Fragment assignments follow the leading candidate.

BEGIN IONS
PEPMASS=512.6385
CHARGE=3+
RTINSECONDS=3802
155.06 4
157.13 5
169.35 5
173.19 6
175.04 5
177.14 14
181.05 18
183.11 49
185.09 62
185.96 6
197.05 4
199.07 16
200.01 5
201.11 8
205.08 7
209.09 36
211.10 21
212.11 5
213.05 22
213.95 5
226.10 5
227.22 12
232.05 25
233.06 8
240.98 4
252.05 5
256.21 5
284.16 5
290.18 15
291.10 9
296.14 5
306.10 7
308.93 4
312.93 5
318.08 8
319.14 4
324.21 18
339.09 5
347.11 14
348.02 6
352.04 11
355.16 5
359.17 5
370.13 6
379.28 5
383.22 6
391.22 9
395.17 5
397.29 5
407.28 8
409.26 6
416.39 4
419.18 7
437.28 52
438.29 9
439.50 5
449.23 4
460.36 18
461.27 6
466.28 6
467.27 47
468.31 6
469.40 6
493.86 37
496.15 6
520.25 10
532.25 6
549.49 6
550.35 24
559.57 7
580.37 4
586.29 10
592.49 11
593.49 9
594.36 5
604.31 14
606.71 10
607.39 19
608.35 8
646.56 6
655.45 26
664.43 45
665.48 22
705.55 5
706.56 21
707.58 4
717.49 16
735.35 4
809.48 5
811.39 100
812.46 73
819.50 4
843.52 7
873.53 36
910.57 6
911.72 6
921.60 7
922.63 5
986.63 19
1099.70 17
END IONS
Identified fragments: 199.07 (a2+) | 209.09 (b2-H2O+) | 227.22 (b2+) | 256.21 (y2+) | 296.14 (a3+) | 324.21 (b3+) | 437.28 (b4+ or y8++) | 467.27 (y4+) | 468.31 (y4+ 13C) | 493.86 (y9++) | 550.35 (b5+ or y10++) | 586.29 (y5-H2O+) | 604.31 (y5+) | 655.45 (y12++) | 717.49 (y6+) | 819.50 (b8+) | 873.53 (y8+) | 986.63 (y9+) | 1099.70 (y10+)
Peptide candidates: {"EPPLLLGVLHPNTK[+8.0142]": "99%"}
Modifications: a heavy SILAC label on K14
Calculated mass: 1534.8963 Da
Backbone bonds with an ion: 9 of 13
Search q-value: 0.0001
From protein: Adipocyte plasma membrane-associated protein (APMAP, Q9HDC9)
Position in protein: 74-87
Species: Homo sapiens
Neutral mass: 1534.894 Da

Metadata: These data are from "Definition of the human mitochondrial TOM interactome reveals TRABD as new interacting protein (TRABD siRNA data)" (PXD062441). Sampled organism(s): Homo sapiens. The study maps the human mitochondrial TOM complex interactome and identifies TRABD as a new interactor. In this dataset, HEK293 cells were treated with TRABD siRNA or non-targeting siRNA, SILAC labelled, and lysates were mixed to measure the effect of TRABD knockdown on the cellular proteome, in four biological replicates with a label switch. Sample details: strain: HEK293 Flp-In T-REx; material: whole cell lysate; medium: SILAC DMEM high glucose with 10% dialyzed FBS; time: 72 h after siRNA transfection; silac mix: TRABD siRNA versus non-targeting siRNA. The enzyme used for digestion was trypsin. Spectra from Orbitrap Ascend, fragmentation method HCD. Expect fragment mass errors of up to 0.5 m/z.